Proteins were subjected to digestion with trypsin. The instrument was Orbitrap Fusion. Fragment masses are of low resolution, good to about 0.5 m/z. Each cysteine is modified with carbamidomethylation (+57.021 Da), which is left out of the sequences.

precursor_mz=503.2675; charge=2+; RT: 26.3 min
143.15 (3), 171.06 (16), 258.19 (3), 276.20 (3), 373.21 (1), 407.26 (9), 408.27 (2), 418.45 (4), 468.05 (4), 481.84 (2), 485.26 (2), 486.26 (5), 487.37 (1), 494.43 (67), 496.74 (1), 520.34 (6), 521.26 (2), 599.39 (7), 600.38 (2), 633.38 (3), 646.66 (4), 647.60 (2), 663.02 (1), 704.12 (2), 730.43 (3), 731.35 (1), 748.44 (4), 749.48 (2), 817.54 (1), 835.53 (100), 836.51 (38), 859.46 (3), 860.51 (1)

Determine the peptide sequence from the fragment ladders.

At charge 2+, a precursor m/z of 503.2675 gives a neutral mass of 1004.520 Da.

The y series goes from the C-terminus, and its starting value is water plus a proton (19.018):
y2 276.20: +257.18 = maybe A + W, or C(+57.02) + P, or E + K/Q, or R + T; order not shown
y3 407.26: +131.06 = M
y4 520.34: +113.08 = L/I
y5 633.38: +113.04 = L/I
y6 748.44: +115.06 = D
y7 835.53: +87.09 = S
Remaining mass between the last y ion and MH+: 170.00 = maybe A + V, or G + L/I; order not shown

From a start of one proton (1.007), the b ions read from the N-terminal end:
b2 171.06: +170.05 = maybe A + V, or G + L/I; order not shown
b4 373.21: +202.15 = maybe A + M, or D + S, or T + T; order not shown
b5 486.26: +113.05 = L/I
b6 599.39: +113.13 = L/I
b8 859.46: +260.07 = maybe E + M, or F + L/I, or L/I + M(+15.99), or P + Y; order not shown
MH+ minus water minus the last b ion: 128.06 = K/Q

Between the cleavages of b 859.46 and y 276.20, by the precursor mass: 129.13 = E

So far the sequence reads [gap 170.05]SDLLME(K/Q), with masses in place of the unread parts. Read L as L or I.

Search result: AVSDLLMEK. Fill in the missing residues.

170.05 Da is AV, whose residues add up to 170.106.
Its calculated mass is 1004.521 Da, and the precursor gives 1004.520.

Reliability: almost certain
Fragment annotation: 276.20: y2 | 407.26: y3 | 520.34: y4 | 633.38: y5 | 748.44: y6 | 835.53: y7 | 418.45: y7 2+ | 468.05: y8 2+ | 171.06: b2 | 373.21: b4 | 486.26: b5 | 599.39: b6 | 859.46: b8 | 143.15: a2 | 494.43: precursor-H2O 2+ | 408.27: y3 13C | 487.37: b5 13C | 521.26: y4 13C | 600.38: b6 13C | 749.48: y6 13C | 836.51: y7 13C | 860.51: b8 13C